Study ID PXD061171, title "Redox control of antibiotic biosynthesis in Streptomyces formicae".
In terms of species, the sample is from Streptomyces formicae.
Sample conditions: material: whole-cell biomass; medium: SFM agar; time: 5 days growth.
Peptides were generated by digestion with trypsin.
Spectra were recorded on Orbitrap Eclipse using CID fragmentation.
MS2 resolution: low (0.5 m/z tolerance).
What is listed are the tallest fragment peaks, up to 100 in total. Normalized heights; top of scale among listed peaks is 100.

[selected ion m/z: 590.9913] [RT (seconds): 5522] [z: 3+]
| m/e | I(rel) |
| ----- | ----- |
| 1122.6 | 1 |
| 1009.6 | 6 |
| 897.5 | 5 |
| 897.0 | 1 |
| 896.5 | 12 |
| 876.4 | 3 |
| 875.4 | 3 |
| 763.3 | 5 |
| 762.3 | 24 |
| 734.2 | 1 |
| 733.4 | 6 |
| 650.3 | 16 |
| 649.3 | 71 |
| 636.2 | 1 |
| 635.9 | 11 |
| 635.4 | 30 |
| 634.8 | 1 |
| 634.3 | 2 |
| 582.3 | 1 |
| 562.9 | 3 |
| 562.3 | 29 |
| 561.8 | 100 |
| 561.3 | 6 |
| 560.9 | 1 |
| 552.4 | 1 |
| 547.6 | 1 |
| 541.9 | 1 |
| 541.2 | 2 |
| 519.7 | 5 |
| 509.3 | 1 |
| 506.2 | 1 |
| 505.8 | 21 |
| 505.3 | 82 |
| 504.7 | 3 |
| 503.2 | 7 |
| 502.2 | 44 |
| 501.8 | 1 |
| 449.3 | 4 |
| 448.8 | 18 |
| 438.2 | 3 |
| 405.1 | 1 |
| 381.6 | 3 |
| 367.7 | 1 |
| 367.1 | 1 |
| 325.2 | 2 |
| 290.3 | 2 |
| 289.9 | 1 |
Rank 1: (+304.21)-VTEVYILFPDDR
Match confidence: 99%
Modified residues: a TMTpro tag on the N-terminus; Chemical formula: C76[13C]7H128N16[15N]2O24; Monoisotopic mass: 1769.9524 Da; Mass error: -0.2 ppm; Intensity explained: 69%
Assigned peaks: y4 = 502.2, y5 = 649.3, y6 = 762.3, y6++ = 381.6, y7 = 875.4, y7++ = 438.2, y8++ = 519.7, b3 = 634.3, b4 = 733.4, b5 = 896.5, b5++ = 448.8, b6 = 1009.6, b6++ = 505.8, b7++ = 561.8, b8++ = 635.4, y4 isotope = 503.2, y5 isotope = 650.3, b4 isotope = 734.2, y6 isotope = 763.3